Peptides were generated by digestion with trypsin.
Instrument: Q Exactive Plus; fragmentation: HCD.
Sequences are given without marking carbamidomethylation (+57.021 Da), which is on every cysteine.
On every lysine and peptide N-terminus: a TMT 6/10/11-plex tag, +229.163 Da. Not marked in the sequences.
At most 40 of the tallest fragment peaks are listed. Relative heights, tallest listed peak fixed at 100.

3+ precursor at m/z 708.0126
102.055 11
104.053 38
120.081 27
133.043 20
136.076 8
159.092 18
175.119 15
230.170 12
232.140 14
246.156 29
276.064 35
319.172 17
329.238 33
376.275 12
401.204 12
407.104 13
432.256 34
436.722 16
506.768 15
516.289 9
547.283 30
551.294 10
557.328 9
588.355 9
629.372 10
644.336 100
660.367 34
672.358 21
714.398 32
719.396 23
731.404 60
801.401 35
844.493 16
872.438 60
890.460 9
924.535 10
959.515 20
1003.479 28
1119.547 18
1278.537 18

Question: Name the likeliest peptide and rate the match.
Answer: VPMDEAMCDIALDLSGR
Conf.: very high

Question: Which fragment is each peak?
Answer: 102.055 Imm-E | 104.053 Imm-M | 133.043 Imm-C(cam) | 175.119 y1 | 230.170 cleaved tag | 232.140 y2 | 276.064 internal CD | 319.172 y3 | 329.238 b1 | 407.104 internal MCD | 432.256 y4 | 547.283 y5 | 557.328 b3 | 660.367 y6 | 672.358 b4 | 731.404 y7 | 801.401 b5 | 844.493 y8 | 872.438 b6 | 959.515 y9 | 1003.479 b7 | 1119.547 y10 | 1278.537 b9

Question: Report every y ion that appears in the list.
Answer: y1, y2, y3, y4, y5, y6, y7, y8, y9 and y10.

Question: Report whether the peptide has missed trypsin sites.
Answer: None were missed.

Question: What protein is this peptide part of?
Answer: Imidazoleglycerol-phosphate dehydratase (hisB, A0A6P1ZGS3), residues 101 to 117.

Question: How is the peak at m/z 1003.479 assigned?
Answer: m/z 1003.479 is identified as b7, representing the first 7 residues (VPMDEAM), charge 1+.